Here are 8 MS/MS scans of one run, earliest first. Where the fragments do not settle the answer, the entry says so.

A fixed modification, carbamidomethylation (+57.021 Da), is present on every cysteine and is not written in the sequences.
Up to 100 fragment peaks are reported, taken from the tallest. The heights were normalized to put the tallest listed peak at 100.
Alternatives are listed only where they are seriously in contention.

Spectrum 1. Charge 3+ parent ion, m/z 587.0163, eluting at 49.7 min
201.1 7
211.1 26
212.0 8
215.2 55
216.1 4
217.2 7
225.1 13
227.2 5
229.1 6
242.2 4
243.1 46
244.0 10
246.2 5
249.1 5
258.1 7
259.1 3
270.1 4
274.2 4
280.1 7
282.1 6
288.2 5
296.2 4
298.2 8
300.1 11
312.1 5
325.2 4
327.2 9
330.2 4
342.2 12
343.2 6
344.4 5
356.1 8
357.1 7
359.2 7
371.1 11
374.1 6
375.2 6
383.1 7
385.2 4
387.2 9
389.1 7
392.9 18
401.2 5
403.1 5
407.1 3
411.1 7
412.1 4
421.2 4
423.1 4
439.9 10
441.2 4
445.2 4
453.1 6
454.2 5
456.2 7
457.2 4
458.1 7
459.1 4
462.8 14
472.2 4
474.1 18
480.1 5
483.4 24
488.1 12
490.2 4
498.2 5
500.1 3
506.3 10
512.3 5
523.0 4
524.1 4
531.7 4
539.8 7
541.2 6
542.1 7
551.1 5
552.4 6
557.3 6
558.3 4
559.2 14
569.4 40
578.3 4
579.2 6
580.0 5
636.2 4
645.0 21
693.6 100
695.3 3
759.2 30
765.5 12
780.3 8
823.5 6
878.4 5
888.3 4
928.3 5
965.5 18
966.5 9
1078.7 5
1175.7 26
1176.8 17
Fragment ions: 246.2: y2 | 359.2: y3 | 557.3: y4 | 765.5: y6 | 878.4: y7 | 439.9: y7++ | 965.5: y8 | 483.4: y8++ | 1078.7: y9 | 1175.7: y10 | 392.9: y10+++ | 645.0: y11++ | 693.6: y12++ | 462.8: y12+++ | 759.2: y13++ | 243.1: b2 | 374.1: b3 | 342.2: y3-NH3 | 225.1: b2-H2O | 215.2: a2 | 966.5: y8 isotope | 1176.8: y10 isotope
Sequence: ELMPLPISLAHK[+70.0419]LAR (fairly confident, 90%)
Molecular formula: C81H139N21O20S
Neutral mass: 1758.027 Da

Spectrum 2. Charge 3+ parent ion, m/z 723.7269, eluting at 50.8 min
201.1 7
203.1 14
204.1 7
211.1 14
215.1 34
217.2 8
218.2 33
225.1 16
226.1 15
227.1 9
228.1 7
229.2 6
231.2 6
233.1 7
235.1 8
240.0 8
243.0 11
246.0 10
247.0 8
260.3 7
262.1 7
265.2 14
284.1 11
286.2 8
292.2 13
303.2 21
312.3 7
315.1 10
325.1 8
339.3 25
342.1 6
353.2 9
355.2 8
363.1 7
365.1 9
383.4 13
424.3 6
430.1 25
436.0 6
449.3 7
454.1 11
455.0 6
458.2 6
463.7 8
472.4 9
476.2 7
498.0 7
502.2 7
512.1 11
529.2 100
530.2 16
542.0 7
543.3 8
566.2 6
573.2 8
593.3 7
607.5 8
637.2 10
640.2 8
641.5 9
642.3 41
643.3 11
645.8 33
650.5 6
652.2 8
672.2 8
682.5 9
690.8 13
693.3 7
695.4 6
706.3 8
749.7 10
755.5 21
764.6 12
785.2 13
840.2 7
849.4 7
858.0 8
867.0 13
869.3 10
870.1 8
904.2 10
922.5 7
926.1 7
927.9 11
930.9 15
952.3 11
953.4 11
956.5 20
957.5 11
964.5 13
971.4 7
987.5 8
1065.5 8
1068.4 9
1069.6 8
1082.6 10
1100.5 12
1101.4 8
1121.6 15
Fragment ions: 303.2: y2 | 529.2: y4 | 265.2: y4++ | 642.3: y5 | 956.5: y8 | 849.4: y14++ | 964.5: y17++ | 243.0: b2 | 971.4: b9 | 1100.5: b10 | 607.5: b11++ | 764.6: b14++ | 286.2: y2-NH3 | 215.1: a2 | 755.5: y6 or b14-H2O++ | 530.2: y4 isotope | 643.3: y5 isotope | 957.5: y8 isotope | 1101.4: b10 isotope
Sequence: ELGTAMK[+70.0419]GIEISNLLPEQR (fairly confident, 85%) / other (doubtful, 15%)
Molecular formula: C94H161N25O31S
Neutral mass: 2168.159 Da

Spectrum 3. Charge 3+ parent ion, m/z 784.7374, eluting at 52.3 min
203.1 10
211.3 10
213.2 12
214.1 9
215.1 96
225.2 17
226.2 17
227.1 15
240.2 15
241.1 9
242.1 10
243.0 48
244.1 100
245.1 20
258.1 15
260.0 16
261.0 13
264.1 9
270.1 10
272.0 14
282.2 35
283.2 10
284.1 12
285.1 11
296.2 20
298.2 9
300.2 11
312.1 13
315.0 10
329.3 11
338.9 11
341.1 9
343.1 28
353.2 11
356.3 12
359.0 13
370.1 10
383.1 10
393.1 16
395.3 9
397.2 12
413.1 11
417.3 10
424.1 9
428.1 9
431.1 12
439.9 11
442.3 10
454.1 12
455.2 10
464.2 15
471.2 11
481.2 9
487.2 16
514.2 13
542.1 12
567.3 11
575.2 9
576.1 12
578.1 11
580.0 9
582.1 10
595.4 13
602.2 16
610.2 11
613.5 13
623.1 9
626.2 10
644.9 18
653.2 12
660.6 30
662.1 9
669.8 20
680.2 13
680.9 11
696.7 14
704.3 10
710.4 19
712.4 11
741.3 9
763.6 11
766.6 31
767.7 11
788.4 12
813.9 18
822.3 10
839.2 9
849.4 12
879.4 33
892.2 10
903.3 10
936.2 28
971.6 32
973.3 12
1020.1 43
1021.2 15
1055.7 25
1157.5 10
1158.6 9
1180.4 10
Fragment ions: 244.1: y2 | 343.1: y3 | 471.2: y4 | 602.2: y5 | 788.4: y7 | 903.3: y8 | 1180.4: y10 | 763.6: y12++ | 813.9: y13++ | 879.4: y14++ | 936.2: y15++ | 971.6: y16++ | 1020.1: y17++ | 1055.7: y18++ | 243.0: b2 | 595.4: b6 | 393.1: b4-H2O | 464.2: b5-H2O | 215.1: a2
Sequence: EIAPALMTK[+70.0419]FNYDSVMQVPK (doubtful, 35%) / other (leaning, 65%)
Neutral mass: 2351.190 Da

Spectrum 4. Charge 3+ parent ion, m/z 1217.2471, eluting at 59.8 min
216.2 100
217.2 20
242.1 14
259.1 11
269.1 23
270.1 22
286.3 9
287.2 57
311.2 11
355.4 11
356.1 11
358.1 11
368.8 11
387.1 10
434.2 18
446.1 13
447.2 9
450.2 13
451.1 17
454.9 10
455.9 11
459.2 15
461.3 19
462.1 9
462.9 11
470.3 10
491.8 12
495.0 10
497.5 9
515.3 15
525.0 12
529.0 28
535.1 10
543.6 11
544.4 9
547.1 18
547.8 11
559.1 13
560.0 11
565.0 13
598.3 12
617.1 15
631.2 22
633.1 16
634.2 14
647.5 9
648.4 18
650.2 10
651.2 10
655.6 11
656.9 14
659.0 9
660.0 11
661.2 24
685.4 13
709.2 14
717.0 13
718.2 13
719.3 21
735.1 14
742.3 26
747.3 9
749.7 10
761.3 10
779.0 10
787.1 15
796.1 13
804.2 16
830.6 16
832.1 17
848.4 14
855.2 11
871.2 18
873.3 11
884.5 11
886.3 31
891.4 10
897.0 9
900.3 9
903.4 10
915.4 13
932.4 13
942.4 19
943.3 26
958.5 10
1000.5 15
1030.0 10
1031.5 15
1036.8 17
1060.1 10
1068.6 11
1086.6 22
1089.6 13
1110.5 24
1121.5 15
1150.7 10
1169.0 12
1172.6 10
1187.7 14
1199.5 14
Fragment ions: 461.3: y4 | 598.3: y5 | 742.3: y7 | 942.4: y9 | 886.3: y16++ | 1036.8: y18++ | 216.2: b2 | 287.2: b3 | 450.2: b4 | 848.4: b8 | 259.1: a3
Sequence: NTAYDLGIALEDMAVWDPM[+15.9949]KDELVAESGHTNVK with an M+1 precursor (fairly confident, 95%)
Molecular formula: C158H246N40O55S2
Neutral mass: 3648.719 Da (M+1 peak)

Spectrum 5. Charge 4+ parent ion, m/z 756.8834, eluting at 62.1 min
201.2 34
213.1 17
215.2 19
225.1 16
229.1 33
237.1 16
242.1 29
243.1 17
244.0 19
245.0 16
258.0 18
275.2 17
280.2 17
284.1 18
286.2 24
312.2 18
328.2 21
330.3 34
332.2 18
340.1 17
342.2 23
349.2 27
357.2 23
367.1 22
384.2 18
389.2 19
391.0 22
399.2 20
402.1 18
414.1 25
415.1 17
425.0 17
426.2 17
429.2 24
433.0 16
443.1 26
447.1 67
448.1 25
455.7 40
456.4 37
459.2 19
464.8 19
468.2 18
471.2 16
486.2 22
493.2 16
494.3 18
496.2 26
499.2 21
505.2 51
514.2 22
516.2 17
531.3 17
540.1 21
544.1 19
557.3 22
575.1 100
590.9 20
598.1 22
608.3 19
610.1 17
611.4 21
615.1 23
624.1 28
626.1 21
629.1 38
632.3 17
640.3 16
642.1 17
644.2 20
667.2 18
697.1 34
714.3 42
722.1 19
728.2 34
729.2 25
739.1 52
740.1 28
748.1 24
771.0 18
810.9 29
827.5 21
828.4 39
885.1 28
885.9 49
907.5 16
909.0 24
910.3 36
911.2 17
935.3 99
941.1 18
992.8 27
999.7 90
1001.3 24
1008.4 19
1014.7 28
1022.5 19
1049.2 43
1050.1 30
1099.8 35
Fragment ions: 275.2: y2 | 493.2: y4 | 608.3: y5 | 907.5: y8 | 728.2: y12++ | 828.4: y14++ | 885.9: y15++ | 935.3: y16++ | 999.7: y17++ | 1049.2: y18++ | 1099.8: y19++ | 258.0: b2 | 429.2: b4 | 714.3: b7 | 910.3: b17++
Sequence: QEGNEGVLTVEVDAETFK[+70.0419]TALDDAFKK (leaning, 70%) / other (doubtful, 30%)
Neutral mass: 3023.504 Da

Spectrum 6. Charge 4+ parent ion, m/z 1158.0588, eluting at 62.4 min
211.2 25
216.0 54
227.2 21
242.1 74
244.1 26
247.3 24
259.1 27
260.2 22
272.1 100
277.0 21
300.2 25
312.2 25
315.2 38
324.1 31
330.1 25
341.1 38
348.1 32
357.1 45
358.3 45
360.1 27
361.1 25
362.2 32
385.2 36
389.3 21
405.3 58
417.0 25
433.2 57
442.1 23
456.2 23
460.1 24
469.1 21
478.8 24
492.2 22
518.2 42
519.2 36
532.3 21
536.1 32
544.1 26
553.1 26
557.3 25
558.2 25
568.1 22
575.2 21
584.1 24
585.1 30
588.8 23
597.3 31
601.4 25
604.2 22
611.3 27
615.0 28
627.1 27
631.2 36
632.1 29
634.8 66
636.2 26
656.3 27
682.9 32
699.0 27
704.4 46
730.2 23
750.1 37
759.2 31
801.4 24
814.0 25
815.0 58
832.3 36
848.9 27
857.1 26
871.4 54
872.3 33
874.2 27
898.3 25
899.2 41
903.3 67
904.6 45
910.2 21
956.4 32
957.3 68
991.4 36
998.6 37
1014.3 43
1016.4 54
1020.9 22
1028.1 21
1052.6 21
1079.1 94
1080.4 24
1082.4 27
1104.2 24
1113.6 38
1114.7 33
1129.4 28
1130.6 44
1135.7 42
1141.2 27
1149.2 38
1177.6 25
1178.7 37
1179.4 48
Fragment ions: 405.3: y3 | 518.2: y4 | 631.2: y5 | 759.2: y6 | 1082.4: y9 | 814.0: y13++ | 1178.7: y20++ | 536.1: b5 | 750.1: b7 | 1179.4: b20++
Sequence: TSAEM[+15.9949]VDWYEELVSKYPIISIEDGLDENDWEGHKLLTER with an M+3 precursor (fairly confident, 90%)
Molecular formula: C205H309N49O71S
Neutral mass: 4628.206 Da (M+3 peak)

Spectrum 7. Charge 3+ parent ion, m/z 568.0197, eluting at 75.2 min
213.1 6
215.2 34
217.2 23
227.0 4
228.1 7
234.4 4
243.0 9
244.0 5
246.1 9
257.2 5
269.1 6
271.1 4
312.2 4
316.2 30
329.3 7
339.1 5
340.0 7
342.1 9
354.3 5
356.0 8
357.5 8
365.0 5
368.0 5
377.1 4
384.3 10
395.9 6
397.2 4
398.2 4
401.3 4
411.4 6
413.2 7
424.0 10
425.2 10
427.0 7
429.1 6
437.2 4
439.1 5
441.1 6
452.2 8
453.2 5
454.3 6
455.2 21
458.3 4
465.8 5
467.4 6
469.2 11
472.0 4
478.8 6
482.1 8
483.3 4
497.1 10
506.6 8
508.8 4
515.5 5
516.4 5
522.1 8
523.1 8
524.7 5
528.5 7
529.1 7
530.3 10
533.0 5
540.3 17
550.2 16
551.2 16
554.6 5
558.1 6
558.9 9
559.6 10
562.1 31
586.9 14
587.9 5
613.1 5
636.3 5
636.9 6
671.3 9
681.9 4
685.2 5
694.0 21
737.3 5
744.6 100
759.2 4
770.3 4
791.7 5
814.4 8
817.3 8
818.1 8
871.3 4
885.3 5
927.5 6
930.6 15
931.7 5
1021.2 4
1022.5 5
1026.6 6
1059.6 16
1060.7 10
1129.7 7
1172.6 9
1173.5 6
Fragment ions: no assignments
Sequence: no confident match
Neutral mass: 1701.037 Da

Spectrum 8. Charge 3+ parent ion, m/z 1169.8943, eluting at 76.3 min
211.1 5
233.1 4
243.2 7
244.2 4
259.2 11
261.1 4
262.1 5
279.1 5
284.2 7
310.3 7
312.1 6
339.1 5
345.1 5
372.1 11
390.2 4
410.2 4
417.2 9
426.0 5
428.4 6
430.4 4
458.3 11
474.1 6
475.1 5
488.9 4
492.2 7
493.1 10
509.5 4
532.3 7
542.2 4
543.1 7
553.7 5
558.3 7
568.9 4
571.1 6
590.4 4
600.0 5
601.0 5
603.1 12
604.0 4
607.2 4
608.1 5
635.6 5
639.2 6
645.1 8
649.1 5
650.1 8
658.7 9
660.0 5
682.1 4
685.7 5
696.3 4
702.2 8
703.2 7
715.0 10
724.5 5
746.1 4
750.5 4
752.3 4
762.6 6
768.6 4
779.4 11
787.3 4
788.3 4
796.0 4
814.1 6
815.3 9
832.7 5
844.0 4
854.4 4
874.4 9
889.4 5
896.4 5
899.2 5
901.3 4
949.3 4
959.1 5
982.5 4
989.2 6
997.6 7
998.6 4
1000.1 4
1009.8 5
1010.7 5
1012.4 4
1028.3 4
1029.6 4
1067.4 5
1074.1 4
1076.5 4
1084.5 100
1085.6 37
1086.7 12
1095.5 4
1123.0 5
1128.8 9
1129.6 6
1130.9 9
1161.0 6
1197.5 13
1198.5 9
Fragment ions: 417.2: y3 | 532.3: y4 | 874.4: y7 | 1084.5: y9 | 1197.5: y10 | 284.2: b3 | 639.2: b6 | 1028.3: b9 | 715.0: b13++ | 779.4: b14++ | 492.2: b5-H2O | 1085.6: y9 isotope
Sequence: EGPPEEM[+15.9949]IETSVLEEIYDMTIPIQTIDNQR with an M+1 precursor (fairly confident, 95%)
Molecular formula: C150H240N36O56S2
Neutral mass: 3506.661 Da (M+1 peak)

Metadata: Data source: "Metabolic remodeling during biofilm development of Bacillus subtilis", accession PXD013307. Taxonomy: Bacillus subtilis subsp. subtilis NCIB 3610 = ATCC 6051 = DSM 10. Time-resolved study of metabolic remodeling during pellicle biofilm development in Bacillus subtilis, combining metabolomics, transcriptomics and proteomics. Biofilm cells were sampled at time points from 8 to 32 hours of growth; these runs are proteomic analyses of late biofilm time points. Conditions of this sample: strain: NCIB 3610; material: pellicle biofilm cells; time: 28 h. The protease used was trypsin. The spectra were recorded with HCD fragmentation. The fragment scans are low resolution (about ±0.5 m/z).